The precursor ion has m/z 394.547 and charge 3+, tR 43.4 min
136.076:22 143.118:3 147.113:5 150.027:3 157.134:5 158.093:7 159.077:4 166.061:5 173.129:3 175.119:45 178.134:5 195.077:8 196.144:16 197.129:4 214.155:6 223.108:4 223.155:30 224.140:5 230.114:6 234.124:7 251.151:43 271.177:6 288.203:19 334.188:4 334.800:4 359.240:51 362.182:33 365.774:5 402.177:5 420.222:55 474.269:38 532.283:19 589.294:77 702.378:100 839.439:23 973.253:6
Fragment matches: y1 (175.119), y2 (288.203), y3 (359.240), y4 (474.269), y5 (589.294), y6 (702.378), y7 (839.439), y7²⁺ (420.222), b2 (230.114), y1-NH3 (158.093), y2-NH3 (271.177), y9-NH3²⁺ (532.283), int LH-CO (223.155), int LH (251.151)
Assignment: TQLHLDDALR (confident)
PTMs: none
Monoisotopic mass: 1180.6200 Da
Matched intensity: 76%
Cleavages seen: 8 of 9
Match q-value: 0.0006
Cleavage: one end was not made by the enzyme
Order taken from the database: T1-Q2

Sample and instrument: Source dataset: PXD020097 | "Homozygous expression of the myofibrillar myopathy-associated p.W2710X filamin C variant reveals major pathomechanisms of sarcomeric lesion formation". Sample species: Mus musculus. Sample details: material: soleus muscle fiber sarcoplasm, laser-microdissected; extract: tryptic digest. Digestion of the proteins employed trypsin. These spectra were measured on Q Exactive.